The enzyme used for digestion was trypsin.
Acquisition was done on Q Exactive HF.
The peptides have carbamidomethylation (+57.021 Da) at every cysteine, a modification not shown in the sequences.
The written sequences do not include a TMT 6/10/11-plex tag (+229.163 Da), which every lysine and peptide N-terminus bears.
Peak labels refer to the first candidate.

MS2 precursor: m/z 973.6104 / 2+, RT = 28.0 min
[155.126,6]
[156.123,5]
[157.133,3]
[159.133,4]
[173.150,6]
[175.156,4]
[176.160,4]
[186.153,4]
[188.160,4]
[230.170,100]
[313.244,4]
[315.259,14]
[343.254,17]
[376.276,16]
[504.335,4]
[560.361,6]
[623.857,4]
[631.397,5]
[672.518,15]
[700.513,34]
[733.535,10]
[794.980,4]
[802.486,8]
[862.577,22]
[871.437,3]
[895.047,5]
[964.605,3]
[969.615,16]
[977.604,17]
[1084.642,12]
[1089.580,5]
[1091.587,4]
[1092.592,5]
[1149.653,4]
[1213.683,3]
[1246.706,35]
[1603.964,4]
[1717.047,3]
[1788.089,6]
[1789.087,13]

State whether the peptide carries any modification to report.
No, none.

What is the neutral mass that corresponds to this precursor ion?
It is 1945.206 Da, since (m/z − 1.00728) × 2 gives that value.

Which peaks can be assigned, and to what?
376.276 y1 +K, 733.535 y2 +K, 862.577 y3 +E, 977.604 y4 +D, 1149.653 y6 +GD, 1246.706 y7 +P, 623.857 y7++, 1603.964 y8 +K, 802.486 y8++, 343.254 b1 +I, 700.513 b2 +K, 969.615 b5 +PGD, 1084.642 b6 +D, 1213.683 b7 +E, 315.259 a1, 672.518 a2, 964.605 parent-H2O++, 871.437 int. PGDDEK, 230.170 whole tag

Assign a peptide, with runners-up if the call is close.
IKPGDDEKK [99%]

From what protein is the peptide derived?
Titin (Ttn, A2ASS6), residues 33518 to 33526.

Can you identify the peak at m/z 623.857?
m/z 623.857 = y7++; the last 7 residues (PGDDEKK), charge 2+.

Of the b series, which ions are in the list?
b1, b2, b5, b6 and b7.